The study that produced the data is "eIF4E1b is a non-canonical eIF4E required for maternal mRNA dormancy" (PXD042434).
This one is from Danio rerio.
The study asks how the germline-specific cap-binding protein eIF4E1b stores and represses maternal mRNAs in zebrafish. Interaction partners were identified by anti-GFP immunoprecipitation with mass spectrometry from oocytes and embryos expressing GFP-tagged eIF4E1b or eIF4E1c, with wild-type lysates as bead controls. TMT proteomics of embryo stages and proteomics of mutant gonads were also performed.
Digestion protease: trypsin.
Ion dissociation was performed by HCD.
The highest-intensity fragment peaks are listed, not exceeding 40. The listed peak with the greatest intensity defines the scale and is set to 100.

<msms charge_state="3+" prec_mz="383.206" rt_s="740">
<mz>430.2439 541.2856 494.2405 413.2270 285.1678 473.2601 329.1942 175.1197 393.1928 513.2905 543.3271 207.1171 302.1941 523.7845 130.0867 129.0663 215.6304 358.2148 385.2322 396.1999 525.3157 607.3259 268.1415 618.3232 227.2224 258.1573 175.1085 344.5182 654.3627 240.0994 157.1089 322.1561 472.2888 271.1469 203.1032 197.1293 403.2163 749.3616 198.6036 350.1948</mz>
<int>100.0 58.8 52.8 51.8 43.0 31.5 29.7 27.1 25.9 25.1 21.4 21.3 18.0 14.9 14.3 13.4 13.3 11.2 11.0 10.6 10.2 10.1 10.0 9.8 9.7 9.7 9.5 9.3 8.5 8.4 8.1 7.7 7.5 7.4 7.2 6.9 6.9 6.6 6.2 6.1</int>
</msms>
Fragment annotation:
175.12 → y1 +R
322.16 → y2 +M(ox)
393.19 → y3 +A
494.24 → y4 +T
607.33 → y5 +L
285.17 → b2 +RQ
413.23 → b3 +Q
207.12 → b3(2+)
541.29 → b4 +Q
271.15 → b4(2+)
157.11 → y1-H2O
258.16 → y2-CH4SO
329.19 → y3-CH4SO
430.24 → y4-CH4SO
543.33 → y5-CH4SO
268.14 → b2-NH3
396.20 → b3-NH3
198.60 → b3-NH3(2+)
385.23 → a3
513.29 → a4
ID: RQQQLTAM(ox)R, 99%
Share of listed intensity explained: 71%
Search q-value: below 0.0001
Measured neutral mass: 1146.596 Da